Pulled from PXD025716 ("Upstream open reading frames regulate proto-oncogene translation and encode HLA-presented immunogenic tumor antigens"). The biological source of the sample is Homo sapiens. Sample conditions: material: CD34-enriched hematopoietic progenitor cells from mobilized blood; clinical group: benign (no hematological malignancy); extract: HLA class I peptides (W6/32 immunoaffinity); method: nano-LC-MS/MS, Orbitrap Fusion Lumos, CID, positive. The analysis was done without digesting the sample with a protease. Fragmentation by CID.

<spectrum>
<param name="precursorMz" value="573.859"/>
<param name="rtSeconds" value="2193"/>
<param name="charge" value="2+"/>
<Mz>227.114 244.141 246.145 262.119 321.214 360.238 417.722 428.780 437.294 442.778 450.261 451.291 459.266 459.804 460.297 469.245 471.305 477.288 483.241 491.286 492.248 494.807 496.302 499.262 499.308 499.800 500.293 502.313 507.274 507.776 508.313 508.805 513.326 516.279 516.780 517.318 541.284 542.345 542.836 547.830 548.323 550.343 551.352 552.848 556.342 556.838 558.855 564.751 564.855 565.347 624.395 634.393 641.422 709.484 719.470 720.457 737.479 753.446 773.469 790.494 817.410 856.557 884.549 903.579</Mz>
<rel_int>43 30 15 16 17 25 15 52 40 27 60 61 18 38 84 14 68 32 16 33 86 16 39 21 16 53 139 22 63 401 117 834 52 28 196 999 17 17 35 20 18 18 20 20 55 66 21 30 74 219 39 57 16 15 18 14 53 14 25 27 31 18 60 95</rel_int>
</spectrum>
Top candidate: SRIRKLFNL
Confidence in the match: firm, 99%
Next best: none
PTMs: none
Formula: C52H91N17O12
From protein: Small ribosomal subunit protein eS6 (RPS6, P62753)
Position in protein: 139-147
Precursor neutral mass: 1145.703 Da
Stretches of unproven order: S1-R2, L6-F7
Fragment ions: 565.347 (parent-NH3^2), 508.313 (b8^2), 903.579 (y7), 564.855 (parent-H2O^2), 451.291 (b7^2), 884.549 (b7-NH3), 634.393 (y5), 499.800 (b8-NH3^2), 737.479 (b6-NH3), 513.326 (b4), 227.114 (b2-NH3), 624.395 (b5-NH3), 496.302 (b4-NH3), 244.141 (b2), 790.494 (y6), 442.778 (b7-NH3^2), 773.469 (y6-NH3), 321.214 (b5^2), 499.308 (b8-H2O^2), 641.422 (b5), 246.145 (y2)